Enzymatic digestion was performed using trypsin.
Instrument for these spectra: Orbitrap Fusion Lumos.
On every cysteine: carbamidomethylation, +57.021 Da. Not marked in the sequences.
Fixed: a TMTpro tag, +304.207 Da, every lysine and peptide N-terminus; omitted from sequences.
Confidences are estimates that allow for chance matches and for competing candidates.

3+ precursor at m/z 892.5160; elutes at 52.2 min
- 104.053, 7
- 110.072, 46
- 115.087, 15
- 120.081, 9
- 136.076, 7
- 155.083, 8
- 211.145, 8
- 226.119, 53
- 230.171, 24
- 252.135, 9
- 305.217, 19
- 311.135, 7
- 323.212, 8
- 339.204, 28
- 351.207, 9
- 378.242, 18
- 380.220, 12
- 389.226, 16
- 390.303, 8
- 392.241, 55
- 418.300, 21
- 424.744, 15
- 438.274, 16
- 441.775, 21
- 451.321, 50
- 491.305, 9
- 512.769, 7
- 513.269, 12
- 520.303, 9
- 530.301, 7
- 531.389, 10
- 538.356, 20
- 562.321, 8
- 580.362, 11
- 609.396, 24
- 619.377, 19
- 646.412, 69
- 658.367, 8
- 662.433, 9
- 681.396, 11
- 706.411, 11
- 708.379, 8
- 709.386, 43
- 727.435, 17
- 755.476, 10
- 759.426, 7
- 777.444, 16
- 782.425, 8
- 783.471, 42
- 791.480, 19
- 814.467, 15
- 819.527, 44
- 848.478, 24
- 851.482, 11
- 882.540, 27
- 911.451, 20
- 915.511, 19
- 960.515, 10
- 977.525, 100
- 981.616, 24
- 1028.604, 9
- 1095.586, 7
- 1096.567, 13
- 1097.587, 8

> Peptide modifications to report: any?
The answer is no.

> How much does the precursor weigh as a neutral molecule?
2674.526 Da, found by subtracting 1.00728 from the m/z and multiplying the difference by 3.

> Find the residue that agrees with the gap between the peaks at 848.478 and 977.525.
The separation is 129.047, consistent with glutamate (E) at residue mass 129.043.

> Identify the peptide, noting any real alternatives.
SGAVSAAEPQLVLLSEPLASK
Estimated confidence: 0.90

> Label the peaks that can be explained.
977.525 [b8]; 392.241 [b1]; 451.321 [y1]; 819.527 [y5]; 339.204 [internal PQL]; 609.396 [y3]; 848.478 [b7]; 538.356 [y2]; 305.217 [tag ion]; 619.377 [b4]; 777.444 [b6]; 438.274 [internal PQLV]; 706.411 [b5]; 520.303 [b3]; 759.426 [b6-18]

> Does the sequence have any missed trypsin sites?
No missed sites.

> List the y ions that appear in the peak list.
y1, y2, y3 and y5.